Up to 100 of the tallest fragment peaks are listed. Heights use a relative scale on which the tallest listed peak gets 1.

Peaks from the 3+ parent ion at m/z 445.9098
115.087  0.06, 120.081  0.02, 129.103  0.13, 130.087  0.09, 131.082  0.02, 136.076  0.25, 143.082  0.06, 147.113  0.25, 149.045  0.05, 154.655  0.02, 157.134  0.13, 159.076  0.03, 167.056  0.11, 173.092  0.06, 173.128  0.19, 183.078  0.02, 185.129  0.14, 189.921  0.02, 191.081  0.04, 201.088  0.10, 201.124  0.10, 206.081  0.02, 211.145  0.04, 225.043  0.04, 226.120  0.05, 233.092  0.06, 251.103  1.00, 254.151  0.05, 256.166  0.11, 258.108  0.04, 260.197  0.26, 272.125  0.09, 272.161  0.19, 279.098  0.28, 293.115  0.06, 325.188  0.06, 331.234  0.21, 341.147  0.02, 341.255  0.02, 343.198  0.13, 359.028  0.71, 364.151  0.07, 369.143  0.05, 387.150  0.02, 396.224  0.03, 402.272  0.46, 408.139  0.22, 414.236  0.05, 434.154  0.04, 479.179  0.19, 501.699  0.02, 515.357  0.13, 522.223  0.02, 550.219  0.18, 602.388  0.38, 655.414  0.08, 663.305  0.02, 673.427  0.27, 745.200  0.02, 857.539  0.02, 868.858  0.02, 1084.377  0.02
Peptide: DYEAALASLAALK, 99%
Molecular formula: C60H98N14O20 | Explained intensity: 79% | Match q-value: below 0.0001 | Protein match: Glycine--tRNA ligase beta subunit (glyS, P54381) | Neutral mass: 1334.708 Da
Identified fragments:
* 115.087 = AA-28 internal
* 129.103 = y1-18
* 130.087 = y1-17
* 131.082 = AS-28 internal
* 136.076 = imm Y
* 143.082 = AA internal
* 147.113 = y1
* 157.134 = AL-28 internal
* 159.076 = AS internal
* 173.092 = EA-28 internal
* 173.128 = SL-28 internal
* 183.078 = EA-18 internal
* 185.129 = AL internal
* 201.088 = EA internal
* 201.124 = SL internal
* 251.103 = a2
* 254.151 = LAS-18 internal
* 256.166 = AAL internal
* 260.197 = y2
* 272.125 = EAA internal
* 272.161 = LAS internal
* 279.098 = b2
* 293.115 = YE internal
* 331.234 = y3
* 343.198 = ALAS internal
* 364.151 = YEA internal
* 402.272 = y4
* 408.139 = b3
* 479.179 = b4
* 515.357 = y5
* 522.223 = a5
* 550.219 = b5
* 602.388 = y6
* 655.414 = y7-18
* 663.305 = b6
* 673.427 = y7
* 857.539 = y9

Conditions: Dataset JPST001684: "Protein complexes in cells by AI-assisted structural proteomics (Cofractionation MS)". Species sampled: Bacillus subtilis subsp. subtilis str. 168. The sample: strain: 168. Proteolytic enzyme: trypsin. Note that the instrument was Q Exactive.